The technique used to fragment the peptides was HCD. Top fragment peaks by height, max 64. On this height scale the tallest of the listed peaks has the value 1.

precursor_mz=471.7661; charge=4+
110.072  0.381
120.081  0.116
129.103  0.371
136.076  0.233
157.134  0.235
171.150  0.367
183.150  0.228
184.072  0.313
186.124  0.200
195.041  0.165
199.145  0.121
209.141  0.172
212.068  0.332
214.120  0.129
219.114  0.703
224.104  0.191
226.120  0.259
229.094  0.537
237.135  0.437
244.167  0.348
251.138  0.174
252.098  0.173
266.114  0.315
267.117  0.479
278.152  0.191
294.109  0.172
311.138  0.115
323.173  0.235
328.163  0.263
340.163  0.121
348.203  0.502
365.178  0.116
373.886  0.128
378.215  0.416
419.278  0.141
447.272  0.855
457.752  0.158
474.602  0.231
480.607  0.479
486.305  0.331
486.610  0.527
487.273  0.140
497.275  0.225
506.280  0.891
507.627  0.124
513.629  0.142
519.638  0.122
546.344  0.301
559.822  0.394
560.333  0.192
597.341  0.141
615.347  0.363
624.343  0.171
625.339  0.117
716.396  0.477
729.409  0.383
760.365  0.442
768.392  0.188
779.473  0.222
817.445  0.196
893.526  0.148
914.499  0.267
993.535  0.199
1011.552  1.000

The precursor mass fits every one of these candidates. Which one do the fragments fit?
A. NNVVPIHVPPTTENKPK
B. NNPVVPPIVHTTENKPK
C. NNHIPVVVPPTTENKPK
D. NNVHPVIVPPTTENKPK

The peptide is NNVVPIHVPPTTENKPK (A).

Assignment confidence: confident
Annotation: 110.072 (H immonium) | 129.103 (y1-H2O+) | 212.068 (b2-NH3+) | 229.094 (b2+) | 244.167 (y2+) | 311.138 (b3-NH3+) | 328.163 (b3+) | 348.203 (internal PIH) | 447.272 (internal VPIH) | 457.752 (y8++) | 486.305 (y4+) | 486.610 (y13+++) | 497.275 (y9-H2O++) | 506.280 (y9++) | 519.638 (y14+++) | 597.341 (y5-H2O+) | 615.347 (y5+) | 624.343 (y11++) | 716.396 (y6+) | 729.409 (y13++) | 817.445 (y7+) | 914.499 (y8+) | 993.535 (y9-H2O+) | 1011.552 (y9+)